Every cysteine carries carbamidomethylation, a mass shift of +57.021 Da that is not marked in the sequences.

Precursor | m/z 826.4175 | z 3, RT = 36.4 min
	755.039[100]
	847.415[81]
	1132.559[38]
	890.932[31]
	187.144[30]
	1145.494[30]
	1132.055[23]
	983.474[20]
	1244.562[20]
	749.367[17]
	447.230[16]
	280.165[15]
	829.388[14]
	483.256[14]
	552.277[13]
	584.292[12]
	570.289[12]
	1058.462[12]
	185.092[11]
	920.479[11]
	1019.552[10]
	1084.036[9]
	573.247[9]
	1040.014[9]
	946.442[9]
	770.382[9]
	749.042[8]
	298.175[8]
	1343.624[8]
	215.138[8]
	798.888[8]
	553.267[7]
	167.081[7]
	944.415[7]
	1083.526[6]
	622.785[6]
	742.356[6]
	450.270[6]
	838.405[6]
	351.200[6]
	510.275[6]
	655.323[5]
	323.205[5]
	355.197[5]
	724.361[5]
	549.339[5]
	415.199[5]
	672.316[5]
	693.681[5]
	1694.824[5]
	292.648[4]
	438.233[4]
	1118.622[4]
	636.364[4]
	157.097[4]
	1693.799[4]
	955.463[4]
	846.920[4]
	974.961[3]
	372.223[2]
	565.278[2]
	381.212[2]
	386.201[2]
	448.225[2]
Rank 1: TIPSLGQSPGPVVVSNN[Deamidated]SSAHGSQR
Match confidence: 0.98
PTMs: deamidation on N17; Elemental formula: C103H169N33O38; Calculated monoisotopic mass: 2476.2306 Da; From protein: Pogo transposable element with ZNF domain (POGZ, Q7Z3K3); Location: 326-350; Protein's organism: Homo sapiens; Order not fixed by the main ion series: T1-I2, G6-Q7, P11-V12, G22-R25
Peak annotations:
internal PS-CO 157.10
internal PS-H2O 167.08
internal PS 185.09
a2 187.14
b2 215.14
internal IPS-H2O 280.17
y5^2 292.65
internal IPS 298.18
internal PGPV 351.20
internal PSLG 355.20
b4-H2O 381.21
internal SLGQ 386.20
y8^2 415.20
y4 447.23
internal PGPVV 450.27
internal PSLGQ 483.26
internal PGPVVV 549.34
internal PSLGQS 570.29
y11^2 573.25
y5 584.29
y12^2 622.79
y6 655.32
y13^2 672.32
y7 742.36
y23^3 755.04
y15^2 770.38
y16^2 798.89
y8 829.39
y17-H2O^2 838.41
y17^2 847.42
y18^2 890.93
b10-H2O 920.48
y9 944.42
y19-NH3^2 946.44
y20-NH3^2 974.96
y20^2 983.47
y21^2 1040.01
y10 1058.46
y22^2 1083.53
y22^2 iso1 1084.04
y23^2 1132.06
y23^2 iso1 1132.56
y11 1145.49
y12 1244.56
y13 1343.62
y17 1693.80

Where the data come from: Biological source: Homo sapiens. Fragmentation | HCD.